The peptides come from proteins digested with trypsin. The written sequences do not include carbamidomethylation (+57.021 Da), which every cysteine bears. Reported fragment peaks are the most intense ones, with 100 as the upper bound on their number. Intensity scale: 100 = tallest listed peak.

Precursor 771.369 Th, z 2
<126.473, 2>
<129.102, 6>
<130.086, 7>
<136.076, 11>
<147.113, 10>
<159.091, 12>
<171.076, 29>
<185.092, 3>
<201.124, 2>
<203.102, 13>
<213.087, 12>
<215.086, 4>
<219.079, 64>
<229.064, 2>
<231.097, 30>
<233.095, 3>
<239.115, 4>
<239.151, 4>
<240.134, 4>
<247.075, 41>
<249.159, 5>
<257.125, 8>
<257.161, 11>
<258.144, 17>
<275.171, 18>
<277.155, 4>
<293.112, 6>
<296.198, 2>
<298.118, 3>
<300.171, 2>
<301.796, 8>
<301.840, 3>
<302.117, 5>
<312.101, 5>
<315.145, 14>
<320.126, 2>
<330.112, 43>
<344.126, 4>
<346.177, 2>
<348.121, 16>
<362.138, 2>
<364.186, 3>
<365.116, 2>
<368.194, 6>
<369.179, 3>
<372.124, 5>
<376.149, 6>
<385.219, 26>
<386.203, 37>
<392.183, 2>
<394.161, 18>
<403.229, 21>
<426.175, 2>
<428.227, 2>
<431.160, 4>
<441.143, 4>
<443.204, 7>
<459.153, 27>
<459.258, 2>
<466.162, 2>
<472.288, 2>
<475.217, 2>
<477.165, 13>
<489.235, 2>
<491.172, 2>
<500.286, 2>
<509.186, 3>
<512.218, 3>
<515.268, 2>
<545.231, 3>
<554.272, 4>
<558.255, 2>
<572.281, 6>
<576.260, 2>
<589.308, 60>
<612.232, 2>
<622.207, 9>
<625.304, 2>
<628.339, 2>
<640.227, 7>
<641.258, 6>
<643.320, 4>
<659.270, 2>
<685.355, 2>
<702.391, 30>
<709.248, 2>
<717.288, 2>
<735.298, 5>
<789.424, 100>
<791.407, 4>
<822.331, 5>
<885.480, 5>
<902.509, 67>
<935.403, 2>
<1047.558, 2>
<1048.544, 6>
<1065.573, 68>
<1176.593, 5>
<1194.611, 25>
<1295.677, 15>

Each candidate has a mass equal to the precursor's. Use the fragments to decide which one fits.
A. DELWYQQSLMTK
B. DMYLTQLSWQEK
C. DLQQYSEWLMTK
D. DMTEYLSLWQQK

It's D: DMTEYLSLWQQK. Per candidate, the matched b and y ions number 1 for A, 3 for B, 1 for C and 13 for D.

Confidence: very strong
Peak annotations:
y1-H2O 129.102
y1-NH3 130.086
imm. Y 136.076
y1 147.113
imm. W 159.091
int. LS 201.124
int. TE-CO 203.102
int. TE-H2O 213.087
int. MT-H2O 215.086
a2 219.079
b2-H2O 229.064
int. TE 231.097
int. MT 233.095
b2 247.075
int. YL-CO 249.159
int. QQ 257.125
y2-H2O 257.161
y2-NH3 258.144
y2 275.171
int. YL 277.155
int. EY 293.112
int. LW 300.171
int. WQ 315.145
a3 320.126
b3-H2O 330.112
int. MTE-H2O 344.126
int. YLS-H2O 346.177
b3 348.121
int. MTE 362.138
int. YLS 364.186
int. TEY-H2O 376.149
y3-H2O 385.219
y3-NH3 386.203
int. TEY 394.161
y3 403.229
int. LWQ 428.227
int. WQQ 443.204
b4-H2O 459.153
b4 477.165
int. LSLW 500.286
y4-NH3 572.281
y4 589.308
a5 612.232
b5 640.227
y5 702.391
b6-H2O 735.298
y6 789.424
b7-H2O 822.331
y7-NH3 885.480
y7 902.509
y8-H2O 1047.558
y8-NH3 1048.544
y8 1065.573
y9-H2O 1176.593
y9 1194.611